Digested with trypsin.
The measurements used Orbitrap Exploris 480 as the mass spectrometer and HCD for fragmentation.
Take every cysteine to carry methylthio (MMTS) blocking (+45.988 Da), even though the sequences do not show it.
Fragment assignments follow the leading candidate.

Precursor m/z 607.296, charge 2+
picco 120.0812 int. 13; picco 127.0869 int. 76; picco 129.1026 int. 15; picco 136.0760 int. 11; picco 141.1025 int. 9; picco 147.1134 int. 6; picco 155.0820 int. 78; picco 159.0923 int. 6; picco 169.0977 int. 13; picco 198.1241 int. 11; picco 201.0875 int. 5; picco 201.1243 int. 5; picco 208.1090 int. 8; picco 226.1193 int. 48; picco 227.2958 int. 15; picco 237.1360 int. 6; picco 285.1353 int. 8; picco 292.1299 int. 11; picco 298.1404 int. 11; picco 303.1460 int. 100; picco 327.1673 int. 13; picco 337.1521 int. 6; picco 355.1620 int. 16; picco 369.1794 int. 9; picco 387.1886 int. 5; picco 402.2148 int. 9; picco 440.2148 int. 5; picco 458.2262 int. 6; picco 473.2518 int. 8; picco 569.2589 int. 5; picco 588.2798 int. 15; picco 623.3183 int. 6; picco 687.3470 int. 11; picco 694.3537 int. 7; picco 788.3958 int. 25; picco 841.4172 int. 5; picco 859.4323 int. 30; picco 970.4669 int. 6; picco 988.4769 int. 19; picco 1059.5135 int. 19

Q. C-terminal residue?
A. F, that is, phenylalanine.

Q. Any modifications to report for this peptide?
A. Modifications to report: none.

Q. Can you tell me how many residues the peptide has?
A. Number of residues: 12.

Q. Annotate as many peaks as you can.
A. [(303.1460, "y2"), (402.2148, "y3"), (473.2518, "y4"), (588.2798, "y5"), (687.3470, "y6"), (788.3958, "y7"), (859.4323, "y8"), (988.4769, "y9"), (1059.5135, "y10"), (155.0820, "b2"), (226.1193, "b3"), (355.1620, "b4"), (285.1353, "y2-H2O"), (841.4172, "y8-H2O"), (970.4669, "y9-H2O"), (208.1090, "b3-H2O"), (337.1521, "b4-H2O"), (127.0869, "a2"), (198.1241, "a3"), (327.1673, "a4"), (141.1025, "int(PA-CO)"), (169.0977, "int(PA)"), (201.0875, "int(AE)"), (201.1243, "int(TV)"), (237.1360, "int(VH)"), (298.1404, "int(PAE)"), (369.1794, "int(PAEA)"), (387.1886, "int(ATVD)"), (120.0812, "F immonium")]

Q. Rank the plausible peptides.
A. GPAEATVDAVHF
Match confidence: almost certain
Alternatives: none

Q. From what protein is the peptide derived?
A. Phragmoplastin DRP1C (DRP1C, Q8LF21), residues 421 to 432.